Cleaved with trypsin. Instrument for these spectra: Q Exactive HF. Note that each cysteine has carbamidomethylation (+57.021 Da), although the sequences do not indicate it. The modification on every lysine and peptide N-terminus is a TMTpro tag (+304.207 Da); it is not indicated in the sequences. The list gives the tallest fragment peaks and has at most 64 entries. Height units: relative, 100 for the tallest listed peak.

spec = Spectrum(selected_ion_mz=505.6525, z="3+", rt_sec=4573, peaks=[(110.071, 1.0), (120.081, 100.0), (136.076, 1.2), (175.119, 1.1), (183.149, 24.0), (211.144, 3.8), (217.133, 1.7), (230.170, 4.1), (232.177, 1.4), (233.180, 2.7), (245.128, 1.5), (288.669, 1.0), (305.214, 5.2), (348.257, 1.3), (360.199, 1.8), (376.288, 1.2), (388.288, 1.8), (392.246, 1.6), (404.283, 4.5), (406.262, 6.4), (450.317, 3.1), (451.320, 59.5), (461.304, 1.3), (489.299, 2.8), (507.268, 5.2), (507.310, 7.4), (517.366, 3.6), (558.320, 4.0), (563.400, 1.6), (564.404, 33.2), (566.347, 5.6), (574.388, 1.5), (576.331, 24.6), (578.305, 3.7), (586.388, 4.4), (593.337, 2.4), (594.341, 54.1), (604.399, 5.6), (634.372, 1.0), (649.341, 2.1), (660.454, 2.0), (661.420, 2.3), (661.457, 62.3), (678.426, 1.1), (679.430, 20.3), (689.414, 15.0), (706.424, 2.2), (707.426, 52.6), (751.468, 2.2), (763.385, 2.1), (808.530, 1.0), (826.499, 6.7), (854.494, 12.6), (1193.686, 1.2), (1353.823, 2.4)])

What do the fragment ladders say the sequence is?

The precursor at m/z 505.6525, charge 3+, has a neutral mass of 1513.936 Da.

Starting from water plus a proton (19.018), the y series reads from the C-terminus:
y1 451.320: +432.302 = K(+304.21)
y2 564.404: +113.084 = L/I
y3 661.457: +97.053 = P
y4 808.530: +147.073 = F
Spacing between the final y ion and MH+: 706.41 = an open gap

The b ladder begins at 1.007 (a proton) and is read from the N-terminus:
b1 406.262: +405.255 = T with the terminal +304.21
b2 507.310: +101.048 = T
b3 594.341: +87.031 = S
b4 707.426: +113.085 = L/I
b5 854.494: +147.068 = F
From the last b ion to the whole peptide (MH+ - H2O): 642.44 = an open gap

With a calculated mass of 1513.937 Da, TTSLFPIK is the matched peptide. Note that the steps do not separate L from I.

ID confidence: almost certain
Peak annotations: Imm-F 120.081, PI-CO internal 183.149, PI internal 211.144, FP-CO internal 217.133, FP internal 245.128, cleaved tag 305.214, b1 406.262, y1 451.320, y5(2+) 461.304, b2-H2O 489.299, b2 507.310, y2 564.404, a3 566.347, b3-H2O 576.331, b3 594.341, y3 661.457, a4 679.430, b4-H2O 689.414, b4 707.426, y4 808.530, a5 826.499, b5 854.494